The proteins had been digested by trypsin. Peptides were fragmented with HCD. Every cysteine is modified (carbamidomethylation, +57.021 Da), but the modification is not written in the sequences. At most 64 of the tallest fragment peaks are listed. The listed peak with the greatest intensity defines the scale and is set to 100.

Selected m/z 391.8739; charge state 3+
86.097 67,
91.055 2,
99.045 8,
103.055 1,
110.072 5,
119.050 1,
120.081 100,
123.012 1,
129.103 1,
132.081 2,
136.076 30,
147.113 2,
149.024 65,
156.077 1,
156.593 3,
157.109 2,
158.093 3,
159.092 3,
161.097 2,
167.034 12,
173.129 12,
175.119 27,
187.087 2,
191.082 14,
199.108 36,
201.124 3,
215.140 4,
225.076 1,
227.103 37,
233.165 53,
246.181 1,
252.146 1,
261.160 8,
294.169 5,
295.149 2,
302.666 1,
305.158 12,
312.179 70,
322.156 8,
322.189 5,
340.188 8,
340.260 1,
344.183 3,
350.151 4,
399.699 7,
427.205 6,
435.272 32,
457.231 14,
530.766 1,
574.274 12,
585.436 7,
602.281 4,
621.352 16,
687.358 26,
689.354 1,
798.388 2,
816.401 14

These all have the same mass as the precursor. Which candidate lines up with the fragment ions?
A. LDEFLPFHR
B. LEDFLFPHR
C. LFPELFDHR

C

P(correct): 0.99
Fragment matches: L/I immonium 86.10, H immonium 110.07, F immonium 120.08, y2++ 156.59, y1-H2O 157.11, y1-NH3 158.09, y1 175.12, int. PE-CO 199.11, int. PE 227.10, a2 233.17, b2 261.16, y2-H2O 294.17, y2-NH3 295.15, y7+++ 305.16, y2 312.18, int. PEL 340.19, y5++ 344.18, y6-H2O++ 399.70, y3 427.21, y7++ 457.23, y8++ 530.77, y4 574.27, int. PELFD 602.28, y5 687.36, y6-H2O 798.39, y6 816.40